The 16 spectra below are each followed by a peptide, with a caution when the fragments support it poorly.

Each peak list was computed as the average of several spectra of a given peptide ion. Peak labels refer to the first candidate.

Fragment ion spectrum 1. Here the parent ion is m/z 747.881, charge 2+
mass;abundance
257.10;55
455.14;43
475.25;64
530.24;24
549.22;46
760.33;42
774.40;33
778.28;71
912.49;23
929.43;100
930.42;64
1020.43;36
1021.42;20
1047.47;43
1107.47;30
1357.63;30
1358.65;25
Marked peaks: y2-H2O at 257.10 | y4 at 475.25 | b6-NH3 at 549.22 | b8-H2O at 760.33 | b8 at 778.28 | y8-NH3 at 912.49 | y8 at 929.43 | y8 iso1 at 930.42 | b10 at 1020.43 | b10 iso1 at 1021.42 | b11 at 1107.47 | y13 at 1357.63 | y13 iso1 at 1358.65
Candidate: HGNGSLPDIESLQK, very likely, 90%

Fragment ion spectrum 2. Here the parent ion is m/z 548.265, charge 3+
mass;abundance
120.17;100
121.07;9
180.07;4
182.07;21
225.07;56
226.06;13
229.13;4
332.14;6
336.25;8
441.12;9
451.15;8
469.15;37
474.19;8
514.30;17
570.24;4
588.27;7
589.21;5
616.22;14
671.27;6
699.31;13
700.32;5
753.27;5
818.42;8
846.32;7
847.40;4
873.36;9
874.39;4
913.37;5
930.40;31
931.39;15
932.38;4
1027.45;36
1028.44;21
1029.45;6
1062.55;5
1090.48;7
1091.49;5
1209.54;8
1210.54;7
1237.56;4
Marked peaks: F immonium at 120.17 | y1 at 182.07 | b2 at 225.07 | a4 at 441.12 | b4-H2O at 451.15 | b4 at 469.15 | y8²⁺ at 514.30 | b5 at 616.22 | y12²⁺ at 753.27 | y6 at 873.36 | y6 iso1 at 874.39 | y7-NH3 at 913.37 | y7 at 930.40 | y7 iso1 at 931.39 | y8 at 1027.45 | y8 iso1 at 1028.44
Candidate: HSPFFPGYRPQFY, near certain, 99%

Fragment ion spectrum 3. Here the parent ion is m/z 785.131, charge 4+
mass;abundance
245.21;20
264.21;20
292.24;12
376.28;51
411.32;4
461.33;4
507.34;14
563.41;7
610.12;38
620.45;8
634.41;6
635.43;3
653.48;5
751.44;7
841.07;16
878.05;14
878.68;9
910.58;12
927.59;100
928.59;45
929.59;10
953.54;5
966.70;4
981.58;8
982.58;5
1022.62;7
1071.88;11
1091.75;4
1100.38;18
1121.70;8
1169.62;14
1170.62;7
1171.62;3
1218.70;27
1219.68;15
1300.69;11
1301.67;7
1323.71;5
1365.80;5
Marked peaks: b2-H2O at 245.21 | b3 at 376.28 | b4 at 507.34 | y11²⁺ at 610.12 | b5 at 620.45 | b17-H2O²⁺ or y25³⁺ at 878.05 | y8-NH3 at 910.58 | y8 at 927.59 | y8 iso1 at 928.59 | y20²⁺ at 1071.88 | y21²⁺ at 1100.38 | y10 at 1121.70 | y11 at 1218.70 | y11 iso1 at 1219.68 | y12 at 1365.80
Candidate: FDLMLMGMGPDGHVASLFPGHPVVNENQK, very likely, 90%

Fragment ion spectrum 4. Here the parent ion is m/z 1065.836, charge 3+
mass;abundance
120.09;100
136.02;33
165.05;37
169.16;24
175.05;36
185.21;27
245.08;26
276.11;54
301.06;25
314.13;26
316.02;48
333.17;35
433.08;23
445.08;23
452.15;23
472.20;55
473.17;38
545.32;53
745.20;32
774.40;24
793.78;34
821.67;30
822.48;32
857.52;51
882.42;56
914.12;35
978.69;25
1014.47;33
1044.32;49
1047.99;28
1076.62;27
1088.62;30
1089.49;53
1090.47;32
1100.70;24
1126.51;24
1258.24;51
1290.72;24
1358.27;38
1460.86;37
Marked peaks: F immonium at 120.09 | Y immonium at 136.02 | y1 at 175.05 | b2 at 276.11 | b3 at 333.17 | a4 at 452.15 | y4 at 472.20 | y6 at 745.20 | y13²⁺ at 793.78 | y14²⁺ at 822.48 | y7 at 882.42 | y16²⁺ at 914.12 | y17²⁺ at 978.69 | y18²⁺ at 1044.32 | y19²⁺ at 1100.70 | y9 at 1126.51 | y26²⁺ at 1460.86
Candidate: FQGFTVDEALMEIAGPQ[+0.9840]AYLMHC[+57.0215]LPAER, near certain, 98%

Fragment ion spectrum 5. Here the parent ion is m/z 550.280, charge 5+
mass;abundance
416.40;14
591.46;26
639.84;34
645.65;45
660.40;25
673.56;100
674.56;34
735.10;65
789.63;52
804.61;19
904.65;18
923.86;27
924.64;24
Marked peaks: y4 at 416.40 | b5 at 591.46 | y7 at 673.56 | y7 iso1 at 674.56 | b13-H2O²⁺ at 804.61 | y9 or y17²⁺ at 923.86
Candidate: KLDPHFYDQSC[+57.0215]PHAQHIVASIVGK, toss-up, 60%

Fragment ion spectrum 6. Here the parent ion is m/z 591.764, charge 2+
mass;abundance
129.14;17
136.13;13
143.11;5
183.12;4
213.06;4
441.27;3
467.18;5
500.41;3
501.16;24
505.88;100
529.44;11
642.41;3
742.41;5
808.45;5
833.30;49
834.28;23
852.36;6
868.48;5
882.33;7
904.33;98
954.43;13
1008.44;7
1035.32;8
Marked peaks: y5 at 501.16 | y9 at 833.30 | y9 iso1 at 834.28 | y10 at 904.33 | b11 at 1008.44 | y11 at 1035.32
Candidate: FMASSSAGPGDR, very likely, 90%

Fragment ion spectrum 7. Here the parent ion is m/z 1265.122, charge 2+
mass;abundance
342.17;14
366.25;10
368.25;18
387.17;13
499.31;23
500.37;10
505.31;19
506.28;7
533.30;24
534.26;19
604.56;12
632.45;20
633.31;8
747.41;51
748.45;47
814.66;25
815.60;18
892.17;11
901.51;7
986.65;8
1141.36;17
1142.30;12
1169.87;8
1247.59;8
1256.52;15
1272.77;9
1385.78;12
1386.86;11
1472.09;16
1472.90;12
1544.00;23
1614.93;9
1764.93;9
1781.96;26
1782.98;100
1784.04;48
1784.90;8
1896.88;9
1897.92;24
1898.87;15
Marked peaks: y3-NH3 at 342.17 | b3-H2O at 368.25 | y5-H2O at 499.31 | a4 at 505.31 | b4 at 533.30 | a5 at 604.56 | b5 at 632.45 | b5 iso1 at 633.31 | b6 at 747.41 | y8 at 814.66 | y20²⁺ at 892.17 | y9 at 901.51 | b9 at 986.65 | y24²⁺ at 1141.36 | precursor-H2O²⁺ at 1256.52 | y15 at 1385.78 | y15 iso1 at 1386.86 | y17 at 1544.00 | y18 at 1614.93 | y20-H2O at 1764.93 | y20 at 1782.98 | y20 iso1 at 1784.04 | y21 at 1897.92 | y21 iso1 at 1898.87
Candidate: FTHFVDPAAASGGPSN[+0.9840]ASPSLTGLAR, very likely, 90%

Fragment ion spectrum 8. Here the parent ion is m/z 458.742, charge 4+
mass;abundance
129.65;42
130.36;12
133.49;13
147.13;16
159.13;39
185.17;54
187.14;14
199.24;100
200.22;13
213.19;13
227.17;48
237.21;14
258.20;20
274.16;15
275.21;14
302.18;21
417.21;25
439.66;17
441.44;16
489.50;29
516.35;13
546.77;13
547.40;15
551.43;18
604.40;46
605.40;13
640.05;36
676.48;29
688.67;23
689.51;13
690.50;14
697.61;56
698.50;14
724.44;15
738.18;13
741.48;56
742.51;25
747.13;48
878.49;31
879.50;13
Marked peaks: y1 at 147.13 | W immonium at 159.13 | a2 at 199.24 | b2 at 227.17 | y2-NH3 at 258.20 | y9²⁺ at 489.50 | y10²⁺ or b9²⁺ at 546.77 | y5 at 547.40 | y6 at 604.40 | y6 iso1 at 605.40 | y11²⁺ at 640.05 | y12²⁺ at 697.61 | y7-NH3 at 724.44 | y7 at 741.48 | y7 iso1 at 742.51 | y13²⁺ at 747.13 | y8 at 878.49 | y8 iso1 at 879.50
Candidate: ILIVDWDVHHGNGTQK, near certain, 99%

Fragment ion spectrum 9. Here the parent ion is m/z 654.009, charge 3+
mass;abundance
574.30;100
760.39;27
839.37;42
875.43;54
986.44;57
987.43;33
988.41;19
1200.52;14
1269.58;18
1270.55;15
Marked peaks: y5 at 574.30 | y7 at 760.39 | b7 at 839.37 | y8 at 875.43 | b8 at 986.44 | b8 iso1 at 987.43 | b10 at 1200.52 | b11-H2O at 1269.58 | b11-H2O iso1 at 1270.55
Candidate: IVERPDEFVDSVLSAQR, very likely, 90%

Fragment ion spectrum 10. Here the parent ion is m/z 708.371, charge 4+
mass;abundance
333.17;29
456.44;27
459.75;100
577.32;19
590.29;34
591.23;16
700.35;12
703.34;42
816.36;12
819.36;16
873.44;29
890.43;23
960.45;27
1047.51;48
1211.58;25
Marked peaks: y2 at 333.17 | y4 at 590.29 | y4 iso1 at 591.23 | y5 at 703.34 | y6 at 816.36 | y7 at 873.44 | y8 at 960.45 | y9 at 1047.51
Candidate: IQTKPHGHGDVHSLLYSSGLLEQWK, very likely, 90%

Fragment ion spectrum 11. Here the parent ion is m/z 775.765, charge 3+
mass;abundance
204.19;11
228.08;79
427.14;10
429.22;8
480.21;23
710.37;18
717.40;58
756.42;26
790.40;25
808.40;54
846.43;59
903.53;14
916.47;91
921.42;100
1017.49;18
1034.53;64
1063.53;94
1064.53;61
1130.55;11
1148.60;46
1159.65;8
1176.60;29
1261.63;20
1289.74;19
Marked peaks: b2 at 228.08 | y4-NH3 at 429.22 | y7 at 717.40 | y8-H2O at 756.42 | a8 at 808.40 | b17-H2O²⁺ at 846.43 | y10 at 916.47 | y11 at 1063.53 | y11 iso1 at 1064.53 | y12-NH3 at 1159.65 | y12 at 1176.60 | y13 at 1289.74
Candidate: INPPDVAQ[+0.9840]TVLIFAAGTGISAIR, likely, 80%; or IN[+0.9840]PPDVAQTVLIFAAGTGISAIR, long shot, 10%
The doubt is over which residue is modified.

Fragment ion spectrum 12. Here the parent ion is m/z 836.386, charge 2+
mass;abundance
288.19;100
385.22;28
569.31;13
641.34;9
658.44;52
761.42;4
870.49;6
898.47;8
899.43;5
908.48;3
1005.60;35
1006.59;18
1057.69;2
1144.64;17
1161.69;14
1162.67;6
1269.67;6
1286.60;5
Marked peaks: y2 at 288.19 | a4 or y3-H2O at 385.22 | b6-H3PO4 at 569.31 | y6-NH3 at 641.34 | y6 at 658.44 | y8 at 908.48 | y9 at 1005.60 | y9 iso1 at 1006.59 | y11-H3PO4 at 1161.69 | y11-H3PO4 iso1 at 1162.67 | b12 at 1269.67 | b13-H3PO4 at 1286.60
Candidate: GAFHSS[+79.9663]PLHPSADIR, likely, 80%; or GAFHS[+79.9663]SPLHPSADIR, long shot, 10%
The doubt is over which residue is modified.

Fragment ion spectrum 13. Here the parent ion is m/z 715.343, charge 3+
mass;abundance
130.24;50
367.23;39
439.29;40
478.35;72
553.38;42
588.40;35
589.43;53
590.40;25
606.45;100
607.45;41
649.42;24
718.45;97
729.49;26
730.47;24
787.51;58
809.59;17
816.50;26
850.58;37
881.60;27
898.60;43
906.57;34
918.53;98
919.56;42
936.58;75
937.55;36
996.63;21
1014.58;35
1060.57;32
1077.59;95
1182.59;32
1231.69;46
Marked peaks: y4 at 478.35 | y5-H2O at 588.40 | y5 at 606.45 | y5 iso1 at 607.45 | b5 at 649.42 | b6-H2O at 718.45 | y7-NH3 at 816.50 | b15-H2O²⁺ at 898.60 | b8-H2O at 918.53 | b8-H2O iso1 at 919.56 | b8 at 936.58 | b8 iso1 at 937.55 | y9 at 1077.59 | b10 at 1182.59
Candidate: IHDWPSLSMDENLQM[+15.9949]IAK, very likely, 90%

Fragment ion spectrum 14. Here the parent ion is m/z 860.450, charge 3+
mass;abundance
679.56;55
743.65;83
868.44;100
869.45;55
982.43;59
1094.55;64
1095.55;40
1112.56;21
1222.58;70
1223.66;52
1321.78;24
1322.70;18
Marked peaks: b13²⁺ at 679.56 | b14²⁺ at 743.65 | y7 at 868.44 | y7 iso1 at 869.45 | y9 at 1094.55 | y9 iso1 at 1095.55 | b21-H2O²⁺ or b11-H2O at 1112.56 | y10 at 1222.58 | y10 iso1 at 1223.66 | y11 at 1321.78 | y11 iso1 at 1322.70
Candidate: GVVHTHEGILSQVQILSEAWGYR, toss-up, 60%

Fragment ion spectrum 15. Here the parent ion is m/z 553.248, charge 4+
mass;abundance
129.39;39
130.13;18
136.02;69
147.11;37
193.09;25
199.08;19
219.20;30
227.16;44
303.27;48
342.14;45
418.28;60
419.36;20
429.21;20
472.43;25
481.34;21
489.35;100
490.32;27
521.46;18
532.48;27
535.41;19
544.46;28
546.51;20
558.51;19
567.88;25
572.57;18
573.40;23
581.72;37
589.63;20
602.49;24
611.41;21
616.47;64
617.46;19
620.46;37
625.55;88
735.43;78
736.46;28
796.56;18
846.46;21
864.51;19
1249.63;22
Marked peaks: y1-NH3 at 130.13 | Y immonium at 136.02 | y1 at 147.11 | a2 at 193.09 | y3 at 303.27 | y4 at 418.28 | y4 iso1 at 419.36 | y9²⁺ at 481.34 | y5 at 489.35 | y5 iso1 at 490.32 | b9²⁺ at 546.51 | b5 at 573.40 | b10²⁺ at 581.72 | y16³⁺ at 589.63 | b11-H2O²⁺ at 616.47 | y6 at 620.46 | b11²⁺ at 625.55 | y7 at 735.43 | y7 iso1 at 736.46 | y8-H2O at 846.46 | y8 at 864.51 | b11 at 1249.63
Candidate: GYSHKPEEYASPEDMAN[+0.9840]GVK, near certain, 99%

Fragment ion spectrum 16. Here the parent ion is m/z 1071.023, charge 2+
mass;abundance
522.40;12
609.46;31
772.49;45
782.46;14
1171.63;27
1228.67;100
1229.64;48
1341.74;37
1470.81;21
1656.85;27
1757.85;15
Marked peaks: y4 at 522.40 | y5 at 609.46 | y6 at 772.49 | b9-H2O at 782.46 | y10 at 1171.63 | y11 at 1228.67 | y11 iso1 at 1229.64 | y12 at 1341.74 | y13 at 1470.81 | y15 at 1656.85 | y16 at 1757.85
Candidate: IAAGATGEEIGGDQVYSDIFK, very likely, 90%

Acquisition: Origin (species): Zea mays. Precursors were fragmented using HCD. MS2 resolution: low (0.5 m/z tolerance).